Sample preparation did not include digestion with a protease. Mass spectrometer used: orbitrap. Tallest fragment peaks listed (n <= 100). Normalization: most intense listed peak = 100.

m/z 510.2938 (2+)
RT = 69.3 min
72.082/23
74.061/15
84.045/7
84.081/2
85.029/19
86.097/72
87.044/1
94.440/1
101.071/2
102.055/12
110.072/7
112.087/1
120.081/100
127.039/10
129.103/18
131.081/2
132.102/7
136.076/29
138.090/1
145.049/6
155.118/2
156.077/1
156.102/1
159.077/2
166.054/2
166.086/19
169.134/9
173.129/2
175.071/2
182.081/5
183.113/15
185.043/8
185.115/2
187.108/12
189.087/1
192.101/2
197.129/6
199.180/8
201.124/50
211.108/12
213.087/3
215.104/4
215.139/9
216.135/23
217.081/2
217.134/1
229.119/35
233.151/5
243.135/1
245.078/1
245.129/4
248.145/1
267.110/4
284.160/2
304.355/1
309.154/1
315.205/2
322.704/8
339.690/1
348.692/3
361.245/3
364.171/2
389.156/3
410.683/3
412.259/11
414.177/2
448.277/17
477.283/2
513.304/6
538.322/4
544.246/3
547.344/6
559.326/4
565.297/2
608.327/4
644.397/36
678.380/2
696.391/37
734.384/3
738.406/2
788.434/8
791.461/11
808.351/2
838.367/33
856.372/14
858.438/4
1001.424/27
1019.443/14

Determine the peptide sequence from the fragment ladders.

The precursor ion (m/z 510.2938, charge 2+) has a neutral mass of 1018.573 Da.

The y ions, taken from the C-terminus, build up from water plus a proton (19.018):
y1 132.102: +113.084 = L/I
y2 233.151: +101.049 = T
y3 361.245: +128.094 = K
y4 448.277: +87.032 = S
y5 547.344: +99.067 = V
y6 644.397: +97.053 = P
y7 791.461: +147.064 = F
Remainder from the last y ion to MH+: 228.12 = possibly D + L/I, or E + V (order not shown)

So far the sequence reads [gap 228.12]FPVSKTL, with masses in place of the unread parts. Mass does not tell L from I, so L stands for either.

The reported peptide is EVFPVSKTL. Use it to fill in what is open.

The gap of 228.12 is EV, calculated 228.111.
Calculated mass 1018.570 Da; observed 1018.573 Da.

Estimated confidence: confident, 99%
Annotation: imm. V = 72.082, imm. T = 74.061, imm. E-H2O = 84.045, imm. K-NH3 = 84.081, imm. L/I = 86.097, a1 = 102.055, imm. F = 120.081, y1 = 132.102, internal-PV-CO = 169.134, internal-VS = 187.108, internal-PV = 197.129, a2 = 201.124, b2-H2O = 211.108, y2-H2O = 215.139, internal-SK = 216.135, internal-FP-CO = 217.134, b2 = 229.119, y2 = 233.151, internal-FP = 245.129, internal-PVS = 284.160, internal-VSK = 315.205, y6²⁺ = 322.704, y3 = 361.245, y4 = 448.277, internal-PVSKT = 513.304, y5 = 547.344, y6 = 644.397, y7 = 791.461